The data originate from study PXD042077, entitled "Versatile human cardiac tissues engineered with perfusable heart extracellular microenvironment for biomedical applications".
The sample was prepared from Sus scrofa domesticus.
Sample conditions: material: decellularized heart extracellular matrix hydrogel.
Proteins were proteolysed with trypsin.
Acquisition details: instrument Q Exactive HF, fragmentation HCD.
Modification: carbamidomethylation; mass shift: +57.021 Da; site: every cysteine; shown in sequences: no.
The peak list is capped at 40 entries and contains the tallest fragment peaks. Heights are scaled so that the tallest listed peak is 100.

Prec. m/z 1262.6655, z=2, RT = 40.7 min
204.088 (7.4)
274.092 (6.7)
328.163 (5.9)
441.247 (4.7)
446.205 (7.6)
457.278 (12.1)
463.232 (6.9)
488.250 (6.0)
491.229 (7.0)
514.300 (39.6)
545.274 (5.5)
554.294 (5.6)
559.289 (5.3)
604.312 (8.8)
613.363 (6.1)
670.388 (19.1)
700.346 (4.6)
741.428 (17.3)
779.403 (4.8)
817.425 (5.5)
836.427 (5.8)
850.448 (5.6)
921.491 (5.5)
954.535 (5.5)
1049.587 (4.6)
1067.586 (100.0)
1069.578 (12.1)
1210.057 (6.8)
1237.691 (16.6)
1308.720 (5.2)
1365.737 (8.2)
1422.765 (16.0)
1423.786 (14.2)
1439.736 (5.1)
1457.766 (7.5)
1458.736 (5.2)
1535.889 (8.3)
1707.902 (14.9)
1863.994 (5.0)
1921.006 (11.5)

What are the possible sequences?
1. YGAAGALGGVGDLGGAGIP[Oxidation]GGVAGVGPAAAK [very likely]

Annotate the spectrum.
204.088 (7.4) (unknown)
274.092 (6.7) (unknown)
328.163 (5.9) (unknown)
441.247 (4.7) (unknown)
446.205 (7.6) (unknown)
457.278 (12.1) (y5)
463.232 (6.9) (a6)
488.250 (6.0) (unknown)
491.229 (7.0) (b6)
514.300 (39.6) (y6)
545.274 (5.5) (unknown)
554.294 (5.6) (unknown)
559.289 (5.3) (unknown)
604.312 (8.8) (b7)
613.363 (6.1) (y7)
670.388 (19.1) (y8)
700.346 (4.6) (b9-18)
741.428 (17.3) (y9)
779.403 (4.8) (unknown)
817.425 (5.5) (b10)
836.427 (5.8) (unknown)
850.448 (5.6) (unknown)
921.491 (5.5) (unknown)
954.535 (5.5) (y12)
1049.587 (4.6) (unknown)
1067.586 (100.0) (y13)
1069.578 (12.1) (unknown)
1210.057 (6.8) (unknown)
1237.691 (16.6) (y15)
1308.720 (5.2) (y16)
1365.737 (8.2) (y17)
1422.765 (16.0) (y18)
1423.786 (14.2) (unknown)
1439.736 (5.1) (b18-18)
1457.766 (7.5) (b18)
1458.736 (5.2) (unknown)
1535.889 (8.3) (unknown)
1707.902 (14.9) (y21)
1863.994 (5.0) (y23)
1921.006 (11.5) (y24)

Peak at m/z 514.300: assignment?
Ion: y6. m/z: 514.300. Corresponds to the last 6 residues (GPAAAK), charge 1+.

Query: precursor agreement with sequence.
Calculated m/z 1262.6614 implies an error of +3.3 ppm.

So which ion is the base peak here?
The peak at m/z 1067.586 is assigned to y13, which represents the last 13 residues (PGGVAGVGPAAAK), charge 1+.

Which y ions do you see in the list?
y5, y6, y7, y8, y9, y12, y13, y15, y16, y17, y18, y21, y23 and y24.